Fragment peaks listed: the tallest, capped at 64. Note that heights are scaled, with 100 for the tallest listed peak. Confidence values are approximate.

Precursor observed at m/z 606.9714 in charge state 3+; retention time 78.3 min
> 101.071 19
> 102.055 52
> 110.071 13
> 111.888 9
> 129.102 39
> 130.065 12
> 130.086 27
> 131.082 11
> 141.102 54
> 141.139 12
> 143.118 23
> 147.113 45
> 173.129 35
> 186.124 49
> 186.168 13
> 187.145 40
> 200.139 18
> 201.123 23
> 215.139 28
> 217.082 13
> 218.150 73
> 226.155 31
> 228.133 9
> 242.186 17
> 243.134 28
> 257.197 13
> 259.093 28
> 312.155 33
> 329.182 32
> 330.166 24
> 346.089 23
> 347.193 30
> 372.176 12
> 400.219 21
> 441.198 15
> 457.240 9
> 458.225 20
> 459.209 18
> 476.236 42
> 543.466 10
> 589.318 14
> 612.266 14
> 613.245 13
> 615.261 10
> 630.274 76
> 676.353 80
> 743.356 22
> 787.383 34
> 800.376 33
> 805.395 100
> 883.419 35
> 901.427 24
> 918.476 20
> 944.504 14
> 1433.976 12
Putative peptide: (+57.02)-KVDDDLGTIESLEEAK
P(correct): 0.90
Modifications: carbamidomethylation on the N-terminus | Formula: C76H127N19O32 | Mass error: +1.6 ppm | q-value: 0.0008 | Organism: Homo sapiens | Measured neutral mass: 1817.892 Da | Stretches of unproven order: V2-D3
Assignments: 102.055 is immonium E, 129.102 is y1-H2O, 130.086 is y1-NH3, 147.113 is y1, 186.124 is b1, 187.145 is TI-CO internal, 200.139 is y2-H2O, 201.123 is y2-NH3, 215.139 is TI internal, 217.082 is ES internal, 218.150 is y2, 243.134 is IE internal, 257.197 is a2, 259.093 is EE internal, 329.182 is y3-H2O, 330.166 is y3-NH3, 346.089 is DDD internal, 347.193 is y3, 372.176 is LEE internal, 400.219 is b3, 458.225 is y4-H2O, 459.209 is y4-NH3, 476.236 is y4, 589.318 is y5, 612.266 is b5-H2O, 613.245 is b5-NH3, 630.274 is b5, 676.353 is y6, 743.356 is b6, 787.383 is y7-H2O, 800.376 is b7, 805.395 is y7, 883.419 is b8-H2O, 901.427 is b8, 918.476 is y8

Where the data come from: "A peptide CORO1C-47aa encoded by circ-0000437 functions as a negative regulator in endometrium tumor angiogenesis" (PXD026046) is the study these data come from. The sample analysed here came from Homo sapiens. Experimental condition: strain: Ishikawa; material: cells; treatment: anti-HA immunoprecipitation. The proteins were cleaved with trypsin. Spectra from LTQ Orbitrap Elite, fragmentation method HCD.